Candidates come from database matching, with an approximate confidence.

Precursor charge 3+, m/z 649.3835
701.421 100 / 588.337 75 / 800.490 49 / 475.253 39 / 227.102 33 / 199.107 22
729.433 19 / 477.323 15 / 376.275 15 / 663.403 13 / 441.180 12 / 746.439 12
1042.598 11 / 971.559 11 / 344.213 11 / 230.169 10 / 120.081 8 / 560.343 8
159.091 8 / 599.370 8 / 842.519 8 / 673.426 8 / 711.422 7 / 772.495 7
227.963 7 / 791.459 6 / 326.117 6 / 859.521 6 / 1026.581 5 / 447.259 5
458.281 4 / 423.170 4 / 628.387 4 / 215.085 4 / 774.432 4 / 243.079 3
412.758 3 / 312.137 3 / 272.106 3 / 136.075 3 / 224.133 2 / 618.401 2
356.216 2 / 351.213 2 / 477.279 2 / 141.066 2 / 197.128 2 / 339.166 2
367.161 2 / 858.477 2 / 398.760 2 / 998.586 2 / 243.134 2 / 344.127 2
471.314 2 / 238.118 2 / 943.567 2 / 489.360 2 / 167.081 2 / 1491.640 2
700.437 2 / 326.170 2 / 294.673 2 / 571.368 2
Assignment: (+229.16)-LDLGTLEAIQWTK(+229.16) (0.99)
Mods: a TMT 6/10/11-plex tag on the N-terminus and a TMT 6/10/11-plex tag on K13
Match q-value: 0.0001
Peaks accounted for: 159.091 [W immonium]; 230.169 [tag ion]; 376.275 [y1]; 458.281 [b2]; 477.323 [y2]; 571.368 [b3]; 628.387 [b4]; 663.403 [y3]; 711.422 [b5-H2O]; 729.433 [b5]; 774.432 [y4-NH3]; 791.459 [y4]; 842.519 [b6]; 943.567 [a7]; 971.559 [b7]; 1042.598 [b8]

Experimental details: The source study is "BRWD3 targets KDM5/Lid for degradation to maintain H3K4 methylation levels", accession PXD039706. Sample: Drosophila melanogaster. The sample: material: embryos; time: 18-24 h after egg laying; extract: anti-HA immunoprecipitation; mixed conditions: BRWD3-HA IP and Oregon-R control IP, 3 replicates each. Digestion: trypsin. The spectra come from Orbitrap Fusion, and fragmentation was by HCD.